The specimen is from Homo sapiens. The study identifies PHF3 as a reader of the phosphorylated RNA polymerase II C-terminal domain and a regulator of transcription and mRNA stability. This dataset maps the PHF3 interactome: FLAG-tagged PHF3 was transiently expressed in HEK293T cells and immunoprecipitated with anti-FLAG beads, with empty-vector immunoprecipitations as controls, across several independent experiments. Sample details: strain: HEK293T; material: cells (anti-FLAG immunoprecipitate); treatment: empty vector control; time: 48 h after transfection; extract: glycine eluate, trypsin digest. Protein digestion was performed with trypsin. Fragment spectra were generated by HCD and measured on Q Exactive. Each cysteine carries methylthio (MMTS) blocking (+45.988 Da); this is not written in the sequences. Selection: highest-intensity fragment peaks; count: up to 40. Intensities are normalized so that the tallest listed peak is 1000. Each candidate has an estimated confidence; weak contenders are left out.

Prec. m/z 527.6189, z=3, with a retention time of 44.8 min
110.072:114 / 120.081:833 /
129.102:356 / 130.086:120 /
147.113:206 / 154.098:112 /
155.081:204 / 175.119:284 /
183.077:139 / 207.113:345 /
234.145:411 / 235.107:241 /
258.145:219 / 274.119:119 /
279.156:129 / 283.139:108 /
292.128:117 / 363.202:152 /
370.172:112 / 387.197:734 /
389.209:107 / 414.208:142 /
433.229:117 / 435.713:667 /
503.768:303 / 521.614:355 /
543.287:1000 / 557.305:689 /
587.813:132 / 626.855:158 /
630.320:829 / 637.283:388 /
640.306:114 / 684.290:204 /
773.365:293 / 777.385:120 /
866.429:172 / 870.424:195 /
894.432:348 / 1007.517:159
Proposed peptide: QAESERPILPANQK, 0.90
Modifications: none; Formula: C67H113N21O23; Theoretical neutral mass: 1579.8318 Da; Explained intensity: 31%; From protein: Microprocessor complex subunit DGCR8 (DGCR8, Q8WYQ5); Taxon: Homo sapiens; Measured neutral mass: 1579.835 Da; Order taken from the database: Q1-E3, S4-L9, P10-Q13
Peak labels: 147.11 y1, 557.31 y5, 279.16 y5++, 626.86 y11++, 129.10 y1-H2O, 130.09 y1-NH3, 258.15 y2-NH3, 183.08 b2-NH3, 684.29 b6-NH3, 894.43 b8-NH3, 1007.52 b9-NH3, 503.77 b9-H2O++, 587.81 b11-H2O++, 521.61 precursor-H2O+++, 283.14 int(PAN)